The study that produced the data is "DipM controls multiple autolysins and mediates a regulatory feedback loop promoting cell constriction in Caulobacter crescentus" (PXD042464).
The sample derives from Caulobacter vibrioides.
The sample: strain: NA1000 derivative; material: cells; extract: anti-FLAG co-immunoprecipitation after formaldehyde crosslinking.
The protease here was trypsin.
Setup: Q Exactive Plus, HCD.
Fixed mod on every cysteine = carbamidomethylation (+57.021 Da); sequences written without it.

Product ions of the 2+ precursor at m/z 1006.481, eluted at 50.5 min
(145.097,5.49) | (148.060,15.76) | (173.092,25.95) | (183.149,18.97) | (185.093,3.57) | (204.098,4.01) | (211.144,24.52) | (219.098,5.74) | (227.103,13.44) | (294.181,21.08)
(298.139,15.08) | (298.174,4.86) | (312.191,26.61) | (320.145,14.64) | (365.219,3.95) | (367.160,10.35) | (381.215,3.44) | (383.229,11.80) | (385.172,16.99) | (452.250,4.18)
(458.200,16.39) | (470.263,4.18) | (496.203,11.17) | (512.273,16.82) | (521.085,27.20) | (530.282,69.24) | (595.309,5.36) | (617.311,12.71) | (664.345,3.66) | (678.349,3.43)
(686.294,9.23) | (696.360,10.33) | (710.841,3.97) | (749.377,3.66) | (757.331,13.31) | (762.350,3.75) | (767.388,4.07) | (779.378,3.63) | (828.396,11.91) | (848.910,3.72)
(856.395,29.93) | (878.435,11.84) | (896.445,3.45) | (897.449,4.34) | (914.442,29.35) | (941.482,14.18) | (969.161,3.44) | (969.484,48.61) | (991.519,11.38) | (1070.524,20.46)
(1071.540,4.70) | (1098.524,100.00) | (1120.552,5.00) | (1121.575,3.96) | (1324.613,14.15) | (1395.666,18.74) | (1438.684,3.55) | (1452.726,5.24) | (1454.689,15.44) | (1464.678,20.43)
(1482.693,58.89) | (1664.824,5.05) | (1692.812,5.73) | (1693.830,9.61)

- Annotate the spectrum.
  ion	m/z
b10	1098.52
y5	530.28
b14	1482.69
b9	969.48
b8	856.40
y9	914.44
int(PLT)	312.19
int(TA)	173.09
int(PL)	211.14
int(PLT-H2O)	294.18
a10	1070.52
b14-H2O	1464.68
int(PL-CO)	183.15
b13	1395.67
int(PEAS)	385.17
y5-H2O	512.27
b4	458.20
y1	148.06
a14	1454.69
int(PEA)	298.14
y3	320.15
a9	941.48
b12	1324.61
int(EP)	227.10
b7	757.33
y6	617.31
int(PLTA)	383.23
b16+i	1693.83
b6	686.29
y2	219.10
b16	1692.81
int(TA-CO)	145.10
int(PEASPL)	595.31
a16	1664.82
int(SPL)	298.17
b17^2	897.45
int(SP)	185.09
y9-H2O	896.45

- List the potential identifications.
  GERDPMAVIEPEASPLTAE
Reliability: 99%
Next best: none found